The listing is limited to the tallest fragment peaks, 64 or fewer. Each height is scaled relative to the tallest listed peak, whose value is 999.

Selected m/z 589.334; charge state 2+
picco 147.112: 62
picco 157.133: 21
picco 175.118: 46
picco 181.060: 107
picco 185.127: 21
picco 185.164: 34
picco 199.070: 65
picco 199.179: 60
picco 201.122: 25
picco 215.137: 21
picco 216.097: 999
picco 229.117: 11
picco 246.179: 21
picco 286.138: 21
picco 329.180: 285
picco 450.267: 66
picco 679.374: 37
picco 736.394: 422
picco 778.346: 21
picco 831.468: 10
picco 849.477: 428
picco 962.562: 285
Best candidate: SQILGTQGFVK, 0.99
Mods: none; Molecular formula: C53H88N14O16; Theoretical neutral mass: 1176.6503 Da; Neutral mass: 1176.653 Da; Order taken from the database: S1-Q2, T6-Q7, G8-F9
What each peak is: 147.112 y1+; 199.070 b2-NH3+; 216.097 b2+; 246.179 y2+; 329.180 b3+; 450.267 y4+; 679.374 y6+; 736.394 y7+; 831.468 y8-H2O+; 849.477 y8+; 962.562 y9+

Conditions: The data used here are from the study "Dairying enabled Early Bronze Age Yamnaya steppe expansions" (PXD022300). Experimental condition: organism: Homo sapiens; material: dental calculus (ancient). Proteins were digested with trypsin. MS instrument: Q Exactive HF.